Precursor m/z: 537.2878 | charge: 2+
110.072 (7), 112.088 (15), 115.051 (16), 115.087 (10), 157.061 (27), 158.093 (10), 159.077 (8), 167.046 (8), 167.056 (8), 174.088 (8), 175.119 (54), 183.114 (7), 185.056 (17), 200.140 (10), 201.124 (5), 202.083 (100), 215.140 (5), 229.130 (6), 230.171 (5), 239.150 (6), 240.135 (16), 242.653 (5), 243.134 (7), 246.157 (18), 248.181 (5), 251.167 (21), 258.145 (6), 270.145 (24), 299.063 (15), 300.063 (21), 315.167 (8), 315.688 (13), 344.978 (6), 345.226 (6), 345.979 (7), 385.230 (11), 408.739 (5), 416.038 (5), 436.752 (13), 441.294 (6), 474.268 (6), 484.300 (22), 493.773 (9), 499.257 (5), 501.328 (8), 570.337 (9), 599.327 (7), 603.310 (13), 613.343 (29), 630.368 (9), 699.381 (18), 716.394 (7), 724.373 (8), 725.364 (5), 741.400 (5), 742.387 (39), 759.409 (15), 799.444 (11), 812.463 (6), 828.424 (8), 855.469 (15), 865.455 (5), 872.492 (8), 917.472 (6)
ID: SNIEEVRAR
ID confidence: 99%
PTMs: none
Formula: C43H76N16O16
Precursor error: -1.4 ppm
Explained intensity: 58%
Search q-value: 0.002
Observed mass: 1072.561 Da
Explained peaks:
110.072 7 ?
112.088 15 Imm-R-NH3
115.051 16 ?
115.087 10 ?
157.061 27 ?
158.093 10 y1-NH3
159.077 8 ?
167.046 8 ?
167.056 8 ?
174.088 8 a2
175.119 54 y1
183.114 7 ?
185.056 17 b2-NH3
200.140 10 ?
201.124 5 ?
202.083 100 b2
215.140 5 internal IE-CO
229.130 6 y2-NH3
230.171 5 ?
239.150 6 ?
240.135 16 ?
242.653 5 y4-NH3++
243.134 7 internal IE
246.157 18 y2
248.181 5 ?
251.167 21 y4++
258.145 6 ?
270.145 24 ?
299.063 15 ?
300.063 21 ?
315.167 8 b3
315.688 13 y5++
344.978 6 ?
345.226 6 ?
345.979 7 ?
385.230 11 y3-NH3
408.739 5 ?
416.038 5 ?
436.752 13 y7++
441.294 6 ?
474.268 6 ?
484.300 22 y4-NH3
493.773 9 y8++
499.257 5 ?
501.328 8 y4
570.337 9 ?
599.327 7 ?
603.310 13 ?
613.343 29 y5-NH3
630.368 9 y5
699.381 18 ?
716.394 7 ?
724.373 8 ?
725.364 5 ?
741.400 5 y6-H2O
742.387 39 y6-NH3
759.409 15 y6
799.444 11 ?
812.463 6 ?
828.424 8 b7
855.469 15 y7-NH3
865.455 5 ?
872.492 8 y7
917.472 6 ?

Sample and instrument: Enzymatic digestion was performed using trypsin.